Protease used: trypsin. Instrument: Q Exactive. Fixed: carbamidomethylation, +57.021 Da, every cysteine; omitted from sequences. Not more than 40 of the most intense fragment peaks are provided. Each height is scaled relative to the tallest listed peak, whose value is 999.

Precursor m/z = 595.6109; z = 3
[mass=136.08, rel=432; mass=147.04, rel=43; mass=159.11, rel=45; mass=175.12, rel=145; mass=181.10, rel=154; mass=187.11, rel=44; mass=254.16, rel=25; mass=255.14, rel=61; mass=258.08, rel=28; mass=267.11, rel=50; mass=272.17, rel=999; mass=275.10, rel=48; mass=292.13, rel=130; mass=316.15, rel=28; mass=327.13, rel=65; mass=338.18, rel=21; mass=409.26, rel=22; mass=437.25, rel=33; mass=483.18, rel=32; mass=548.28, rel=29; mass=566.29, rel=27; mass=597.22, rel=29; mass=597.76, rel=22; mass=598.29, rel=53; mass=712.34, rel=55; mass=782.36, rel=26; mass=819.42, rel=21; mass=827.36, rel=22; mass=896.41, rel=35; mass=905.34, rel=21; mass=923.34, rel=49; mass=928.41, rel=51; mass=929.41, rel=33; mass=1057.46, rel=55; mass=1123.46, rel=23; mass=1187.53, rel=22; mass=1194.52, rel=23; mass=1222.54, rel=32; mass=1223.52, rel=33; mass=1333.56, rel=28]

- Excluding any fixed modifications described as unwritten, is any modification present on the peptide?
  No, nothing to report.

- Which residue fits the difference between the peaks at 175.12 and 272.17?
  The interval measures 97.05 and matches proline (P), residue mass 97.05.

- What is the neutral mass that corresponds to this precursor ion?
  From (m/z − 1.00728) × 3 we get 1783.811 Da.

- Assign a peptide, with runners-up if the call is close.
    YQVSIHETDNPNDPR [near certain, 99%]

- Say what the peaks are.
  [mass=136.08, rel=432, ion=imm Y; mass=147.04, rel=43, ion=?; mass=159.11, rel=45, ion=int. VS-CO; mass=175.12, rel=145, ion=y1; mass=181.10, rel=154, ion=?; mass=187.11, rel=44, ion=int. VS; mass=254.16, rel=25, ion=y2-H2O; mass=255.14, rel=61, ion=y2-NH3; mass=258.08, rel=28, ion=?; mass=267.11, rel=50, ion=int. HE; mass=272.17, rel=999, ion=y2; mass=275.10, rel=48, ion=b2-NH3; mass=292.13, rel=130, ion=b2; mass=316.15, rel=28, ion=?; mass=327.13, rel=65, ion=int. DNP; mass=338.18, rel=21, ion=int. SIH; mass=409.26, rel=22, ion=?; mass=437.25, rel=33, ion=int. VSIH; mass=483.18, rel=32, ion=int. HETD; mass=548.28, rel=29, ion=?; mass=566.29, rel=27, ion=?; mass=597.22, rel=29, ion=?; mass=597.76, rel=22, ion=y10++; mass=598.29, rel=53, ion=y5; mass=712.34, rel=55, ion=y6; mass=782.36, rel=26, ion=?; mass=819.42, rel=21, ion=?; mass=827.36, rel=22, ion=y7; mass=896.41, rel=35, ion=?; mass=905.34, rel=21, ion=?; mass=923.34, rel=49, ion=?; mass=928.41, rel=51, ion=y8; mass=929.41, rel=33, ion=?; mass=1057.46, rel=55, ion=y9; mass=1123.46, rel=23, ion=?; mass=1187.53, rel=22, ion=b10; mass=1194.52, rel=23, ion=y10; mass=1222.54, rel=32, ion=?; mass=1223.52, rel=33, ion=?; mass=1333.56, rel=28, ion=?]

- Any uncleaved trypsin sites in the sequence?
  Zero missed sites.

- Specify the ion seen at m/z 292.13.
  Peak m/z 292.13 -> b2: the first 2 residues (YQ), charge 1+.